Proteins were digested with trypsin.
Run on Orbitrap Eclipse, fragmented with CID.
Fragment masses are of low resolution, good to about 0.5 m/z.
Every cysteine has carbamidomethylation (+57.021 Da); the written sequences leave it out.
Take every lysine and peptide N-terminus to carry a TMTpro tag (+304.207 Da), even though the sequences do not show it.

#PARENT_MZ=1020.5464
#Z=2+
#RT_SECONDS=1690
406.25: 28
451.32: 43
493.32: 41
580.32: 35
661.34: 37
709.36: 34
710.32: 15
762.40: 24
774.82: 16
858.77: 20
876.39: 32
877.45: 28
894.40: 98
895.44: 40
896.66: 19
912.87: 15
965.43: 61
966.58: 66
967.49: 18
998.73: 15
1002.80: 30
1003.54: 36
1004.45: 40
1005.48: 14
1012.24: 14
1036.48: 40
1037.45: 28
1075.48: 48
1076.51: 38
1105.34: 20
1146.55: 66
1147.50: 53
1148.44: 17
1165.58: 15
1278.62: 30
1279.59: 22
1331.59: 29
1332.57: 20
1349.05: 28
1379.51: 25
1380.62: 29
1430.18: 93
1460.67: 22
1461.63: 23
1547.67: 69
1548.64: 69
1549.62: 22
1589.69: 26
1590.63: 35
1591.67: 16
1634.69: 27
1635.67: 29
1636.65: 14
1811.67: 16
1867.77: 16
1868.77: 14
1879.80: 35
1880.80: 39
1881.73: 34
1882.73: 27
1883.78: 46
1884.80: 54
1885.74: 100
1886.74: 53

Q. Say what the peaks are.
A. 451.32 = y1 | 580.32 = y2 | 709.36 = y3 | 894.40 = y5 | 965.43 = y6 | 1036.48 = y7 | 1278.62 = y9 | 1379.51 = y10 | 1547.67 = y12 | 774.82 = y12^2 | 1634.69 = y13 | 406.25 = b1 | 493.32 = b2 | 661.34 = b4 | 762.40 = b5 | 876.39 = b6 | 1004.45 = b7 | 1075.48 = b8 | 1146.55 = b9 | 1331.59 = b11 | 1460.67 = b12 | 1589.69 = b13 | 1012.24 = p-17^2 | 710.32 = y3+i | 895.44 = y5+i | 1005.48 = b7+i | 1037.45 = y7+i | 1076.51 = b8+i | 1147.50 = b9+i | 1279.59 = y9+i | 1332.57 = b11+i | 1461.63 = b12+i | 1548.64 = y12+i | 1635.67 = y13+i

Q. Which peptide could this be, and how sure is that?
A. TSPATNQAAGQEEK [very high, 99%]

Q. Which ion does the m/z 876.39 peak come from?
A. The ion observed at m/z 876.39 is b6. It represents the first 6 residues (TSPATN), charge 1+.

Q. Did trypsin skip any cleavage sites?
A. The peptide contains none.